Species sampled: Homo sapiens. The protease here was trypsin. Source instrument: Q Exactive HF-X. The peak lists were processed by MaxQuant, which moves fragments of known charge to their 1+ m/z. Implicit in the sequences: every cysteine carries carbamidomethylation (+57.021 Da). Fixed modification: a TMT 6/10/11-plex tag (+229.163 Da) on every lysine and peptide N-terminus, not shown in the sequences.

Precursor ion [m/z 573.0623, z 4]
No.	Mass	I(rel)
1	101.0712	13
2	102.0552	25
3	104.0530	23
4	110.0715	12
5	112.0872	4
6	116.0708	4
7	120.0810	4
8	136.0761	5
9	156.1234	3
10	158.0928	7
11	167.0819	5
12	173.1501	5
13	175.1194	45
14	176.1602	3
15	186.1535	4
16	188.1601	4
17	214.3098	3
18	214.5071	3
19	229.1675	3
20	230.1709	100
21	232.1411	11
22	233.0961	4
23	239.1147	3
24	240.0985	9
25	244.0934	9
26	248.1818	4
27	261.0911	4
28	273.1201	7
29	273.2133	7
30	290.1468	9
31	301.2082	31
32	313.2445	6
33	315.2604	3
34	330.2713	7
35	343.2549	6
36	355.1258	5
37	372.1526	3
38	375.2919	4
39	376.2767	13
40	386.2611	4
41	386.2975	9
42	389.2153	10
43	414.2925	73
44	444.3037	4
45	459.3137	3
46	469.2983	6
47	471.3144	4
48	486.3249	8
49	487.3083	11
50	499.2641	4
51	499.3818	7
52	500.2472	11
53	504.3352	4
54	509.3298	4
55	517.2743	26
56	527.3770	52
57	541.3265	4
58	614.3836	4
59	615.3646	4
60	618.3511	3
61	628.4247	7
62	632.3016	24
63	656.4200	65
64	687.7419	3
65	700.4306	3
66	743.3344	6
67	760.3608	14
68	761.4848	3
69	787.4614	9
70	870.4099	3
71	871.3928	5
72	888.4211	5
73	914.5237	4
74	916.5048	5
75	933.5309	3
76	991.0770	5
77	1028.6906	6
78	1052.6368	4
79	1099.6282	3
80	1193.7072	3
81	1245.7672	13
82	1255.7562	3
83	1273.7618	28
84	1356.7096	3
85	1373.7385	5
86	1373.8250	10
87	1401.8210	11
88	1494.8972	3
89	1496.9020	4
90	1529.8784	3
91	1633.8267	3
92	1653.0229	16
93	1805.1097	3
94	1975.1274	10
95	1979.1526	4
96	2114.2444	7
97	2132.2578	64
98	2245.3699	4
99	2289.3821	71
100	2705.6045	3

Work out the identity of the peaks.
230.1709,whole tag
414.2925,b2
656.4200,b4
527.3770,b3
175.1194,y1
301.2082,b1
1273.7618,b7
517.2743,y4
102.0552,imm. E
632.3016,y5
104.0530,imm. M
760.3608,y6
1245.7672,a7
101.0712,imm. Q
1401.8210,b8
487.3083,internal EK
500.2472,y4-NH3
389.2153,y3
1373.8250,a8
290.1468,y2
787.4614,b5
244.0934,internal QD
386.2975,a2
486.3249,internal KQ
273.2133,a1
628.4247,a4
499.3818,a3
158.0928,y1-NH3
273.1201,y2-NH3
469.2983,internal EK-H2O
743.3344,y6-NH3
1373.7385,y9
871.3928,y7-NH3
916.5048,b6
888.4211,y7
615.3646,internal EKQ
614.3836,internal KQQ
233.0961,internal EM-CO
112.0872,imm. R-NH3
499.2641,y4-H2O
261.0911,internal EM
1633.8267,y11
870.4099,y7-H2O
1356.7096,y9-NH3
459.3137,internal EK-CO
372.1526,internal QQD
1255.7562,b7-H2O
1529.8784,b9
618.3511,internal MEK

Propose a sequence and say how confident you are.
  ALIEMEKQQQDQVDR: 99%